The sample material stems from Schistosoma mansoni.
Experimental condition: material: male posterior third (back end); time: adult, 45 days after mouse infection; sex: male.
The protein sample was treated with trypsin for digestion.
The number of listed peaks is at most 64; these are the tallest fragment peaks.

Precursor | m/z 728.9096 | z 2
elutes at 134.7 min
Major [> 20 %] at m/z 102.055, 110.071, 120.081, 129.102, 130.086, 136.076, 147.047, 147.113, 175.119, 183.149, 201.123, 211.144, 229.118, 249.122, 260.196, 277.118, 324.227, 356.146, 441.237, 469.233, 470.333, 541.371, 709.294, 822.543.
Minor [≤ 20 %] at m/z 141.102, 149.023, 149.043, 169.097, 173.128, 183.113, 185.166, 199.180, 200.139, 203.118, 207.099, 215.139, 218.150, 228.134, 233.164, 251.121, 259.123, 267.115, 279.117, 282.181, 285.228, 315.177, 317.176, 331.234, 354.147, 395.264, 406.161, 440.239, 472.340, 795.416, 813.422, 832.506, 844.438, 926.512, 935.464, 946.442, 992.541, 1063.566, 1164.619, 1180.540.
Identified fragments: y1+ at 147.113, y2+ at 218.150, y3+ at 331.234, y5+ at 541.371, y8+ at 822.543, b2+ at 229.118, y1-H2O+ at 129.102, y1-NH3+ at 130.086, y2-H2O+ at 200.139, a2+ at 201.123, internal PAI at 282.181, internal IPI at 324.227, internal EEP at 356.146, internal AIPI at 395.264, internal EFE at 406.161, E immonium at 102.055, F immonium at 120.081
Candidate: VEFEEPAIPIIAK at M+1 (probable)
Mods: none | Intensity explained: 39% | Neutral mass: 1455.805 Da (M+1 peak)